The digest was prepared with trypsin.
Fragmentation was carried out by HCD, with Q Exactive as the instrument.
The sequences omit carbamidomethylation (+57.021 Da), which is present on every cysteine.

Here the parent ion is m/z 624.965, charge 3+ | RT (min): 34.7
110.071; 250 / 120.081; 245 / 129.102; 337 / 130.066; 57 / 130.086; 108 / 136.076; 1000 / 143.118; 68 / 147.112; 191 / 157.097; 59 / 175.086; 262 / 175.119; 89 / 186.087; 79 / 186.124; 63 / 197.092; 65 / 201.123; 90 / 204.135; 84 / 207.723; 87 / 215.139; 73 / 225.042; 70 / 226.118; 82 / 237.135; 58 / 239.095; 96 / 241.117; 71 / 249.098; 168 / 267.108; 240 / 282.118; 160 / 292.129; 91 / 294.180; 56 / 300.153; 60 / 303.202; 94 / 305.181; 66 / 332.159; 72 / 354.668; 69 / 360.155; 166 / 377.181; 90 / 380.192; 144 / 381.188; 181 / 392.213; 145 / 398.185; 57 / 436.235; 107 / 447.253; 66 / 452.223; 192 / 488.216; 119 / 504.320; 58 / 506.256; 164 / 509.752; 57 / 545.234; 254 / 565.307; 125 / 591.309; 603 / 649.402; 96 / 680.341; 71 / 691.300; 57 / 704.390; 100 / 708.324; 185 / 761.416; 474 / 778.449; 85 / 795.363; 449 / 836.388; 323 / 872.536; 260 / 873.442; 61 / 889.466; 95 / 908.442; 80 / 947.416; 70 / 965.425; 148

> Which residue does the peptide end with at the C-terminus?
Lysine, symbol K.

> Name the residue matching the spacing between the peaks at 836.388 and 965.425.
Gap 129.037: glutamate (E), residue mass 129.043.

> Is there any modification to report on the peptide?
Yes, report oxidation on W13.

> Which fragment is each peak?
y1	147.112
y3	305.181
y4	392.213
y5	506.256
y6	708.324
y6^2	354.668
y8	836.388
y9	965.425
b3	282.118
b4	381.188
b5	452.223
b6	565.307
b7	680.341
b8	795.363
b8^2	398.185
b9	908.442
y1-H2O	129.102
y1-NH3	130.086
y6-NH3	691.300
y9-H2O	947.416
int AID	300.153
immonium H	110.071

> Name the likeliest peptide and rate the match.
GSHVAIDDIEGAW[+15.9949]NSGTK
P(correct): 0.90
Also possible: n/a

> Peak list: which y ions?
y1, y3, y4, y5, y6, y8 and y9.

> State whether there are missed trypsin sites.
No.

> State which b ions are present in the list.
b3, b4, b5, b6, b7, b8 and b9.